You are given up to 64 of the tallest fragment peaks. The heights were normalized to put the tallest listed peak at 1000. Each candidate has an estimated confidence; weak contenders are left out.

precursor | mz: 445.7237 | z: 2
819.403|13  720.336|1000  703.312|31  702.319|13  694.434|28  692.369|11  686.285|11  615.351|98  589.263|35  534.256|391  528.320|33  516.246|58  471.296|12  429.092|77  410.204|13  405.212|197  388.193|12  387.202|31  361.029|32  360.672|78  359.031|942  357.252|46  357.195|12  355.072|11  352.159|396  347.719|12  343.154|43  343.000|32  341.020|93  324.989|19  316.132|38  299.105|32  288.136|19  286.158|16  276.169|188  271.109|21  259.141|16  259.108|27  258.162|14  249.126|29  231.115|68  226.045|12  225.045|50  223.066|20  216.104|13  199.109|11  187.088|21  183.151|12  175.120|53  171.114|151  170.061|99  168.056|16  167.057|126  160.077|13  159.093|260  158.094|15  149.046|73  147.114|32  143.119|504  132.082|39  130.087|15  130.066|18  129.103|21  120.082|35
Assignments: a2+ = 143.119, y1-NH3+ = 158.094, imm(W) = 159.093, b2+ = 171.114, y1+ = 175.120, internal-VW-CO = 258.162, y2-NH3+ = 259.141, y2+ = 276.169, internal-VW = 286.158, internal-WE-CO = 288.136, internal-WE = 316.132, y5-NH3++ = 352.159, b3+ = 357.195, y5++ = 360.672, y3-H2O+ = 387.202, y3+ = 405.212, y6++ = 410.204, y4-H2O+ = 516.246, y4+ = 534.256, y5-H2O+ = 702.319, y5-NH3+ = 703.312, y5+ = 720.336, y6+ = 819.403
Peptide: AVWEETR (confidence 99%)
Modified residues: none
Elemental formula: C39H59N11O13
Theoretical neutral mass: 889.4294 Da
Error: +3.9 ppm
Matched intensity: 60%
From protein: Sialic acid-binding Ig-like lectin 9 (SIGLEC9, Q9Y336)
Taxon: Homo sapiens
Order not shown by the fragments: none

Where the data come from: Material from Homo sapiens was analysed. Digestion enzyme: trypsin. Fragmentation = HCD.